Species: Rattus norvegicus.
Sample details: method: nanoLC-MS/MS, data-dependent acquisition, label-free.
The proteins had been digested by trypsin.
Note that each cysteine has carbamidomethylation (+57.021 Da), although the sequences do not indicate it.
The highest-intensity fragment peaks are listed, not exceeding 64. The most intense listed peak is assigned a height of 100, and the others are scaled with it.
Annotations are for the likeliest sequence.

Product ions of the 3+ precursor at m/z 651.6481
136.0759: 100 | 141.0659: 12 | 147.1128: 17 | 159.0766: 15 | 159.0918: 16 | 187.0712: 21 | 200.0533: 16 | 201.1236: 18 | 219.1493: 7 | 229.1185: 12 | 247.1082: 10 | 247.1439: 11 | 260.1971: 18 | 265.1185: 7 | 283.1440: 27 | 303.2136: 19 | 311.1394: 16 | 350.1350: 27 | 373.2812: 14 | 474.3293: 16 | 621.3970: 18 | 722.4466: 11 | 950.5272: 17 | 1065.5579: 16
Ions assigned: 136.0759 imm(Y), 147.1128 y_1, 159.0766 a_2, 187.0712 b_2, 201.1236 VE-28 internal, 219.1493 FV-28 internal, 229.1185 VE internal, 247.1439 FV internal, 260.1971 y_2, 283.1440 YF-28 internal, 311.1394 YF internal, 350.1350 b_3, 373.2812 y_3, 474.3293 y_4, 621.3970 y_5, 722.4466 y_6, 950.5272 y_9, 1065.5579 y_10
Interpretation: GEYFVEYDGGNTFTILK
Confidence in the match: 0.99
Not ruled out: -
Calculated monoisotopic mass: 1951.9204 Da
Mass error: +1.1 ppm
Intensity explained: 83%
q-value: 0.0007
Precursor neutral mass: 1951.922 Da
Specificity: one end was not made by the enzyme
Residues whose order the peaks leave open: G1-E2, F4-Y7, G9-N11